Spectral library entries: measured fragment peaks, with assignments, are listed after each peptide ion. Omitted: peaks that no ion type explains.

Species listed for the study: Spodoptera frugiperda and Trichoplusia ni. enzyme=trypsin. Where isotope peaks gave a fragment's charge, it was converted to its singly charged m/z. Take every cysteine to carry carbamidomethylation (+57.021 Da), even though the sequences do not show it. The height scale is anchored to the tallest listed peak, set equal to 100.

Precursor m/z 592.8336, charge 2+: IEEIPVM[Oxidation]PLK
129.102 27 y1-18
130.087 13 y1-17
147.113 24 y1
215.139 97 a2
243.134 100 b2
344.163 44 internal PVM[Oxidation]
357.250 48 y3
372.176 50 b3
440.286 18 y4-64
504.287 11 y4
554.303 5 internal PVM[Oxidation]PL
636.408 65 y6-64
700.407 60 y6
749.491 8 y7-64
813.493 5 y7
878.537 12 y8-64
942.531 5 y8
1007.578 5 y9-64
ID confidence: 99%